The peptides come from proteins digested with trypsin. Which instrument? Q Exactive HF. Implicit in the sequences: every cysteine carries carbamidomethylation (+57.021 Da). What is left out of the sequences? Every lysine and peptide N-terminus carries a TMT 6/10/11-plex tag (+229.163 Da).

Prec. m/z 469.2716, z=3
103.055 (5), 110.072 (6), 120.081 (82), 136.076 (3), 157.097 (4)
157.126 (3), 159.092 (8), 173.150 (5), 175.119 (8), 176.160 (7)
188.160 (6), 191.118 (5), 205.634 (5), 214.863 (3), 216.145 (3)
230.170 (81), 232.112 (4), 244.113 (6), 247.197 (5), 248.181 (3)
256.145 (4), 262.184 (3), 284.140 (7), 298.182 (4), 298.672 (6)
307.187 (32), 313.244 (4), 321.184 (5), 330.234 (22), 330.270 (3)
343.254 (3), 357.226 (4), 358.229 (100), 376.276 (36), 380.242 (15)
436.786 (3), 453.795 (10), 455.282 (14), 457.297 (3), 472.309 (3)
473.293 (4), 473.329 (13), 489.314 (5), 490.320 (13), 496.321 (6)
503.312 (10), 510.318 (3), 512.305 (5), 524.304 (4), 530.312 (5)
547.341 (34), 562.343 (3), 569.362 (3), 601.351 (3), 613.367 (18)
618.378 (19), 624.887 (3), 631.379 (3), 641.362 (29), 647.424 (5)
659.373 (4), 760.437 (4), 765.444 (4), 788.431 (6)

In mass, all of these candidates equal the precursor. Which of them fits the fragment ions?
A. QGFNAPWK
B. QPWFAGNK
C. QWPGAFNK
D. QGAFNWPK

The answer is B, QPWFAGNK.

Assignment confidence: 99%
Peak assignments: 358.229 -> b1; 120.081 -> imm F; 230.170 -> tag ion; 376.276 -> y1; 547.341 -> y3; 641.362 -> b3; 330.234 -> a1; 618.378 -> y4; 613.367 -> a3; 455.282 -> b2; 490.320 -> y2; 159.092 -> imm W; 284.140 -> int PW; 788.431 -> b4; 530.312 -> y3-NH3; 256.145 -> int PW-CO; 760.437 -> a4; 473.293 -> y2-NH3; 765.444 -> y5; 472.309 -> y2-H2O; 601.351 -> y4-NH3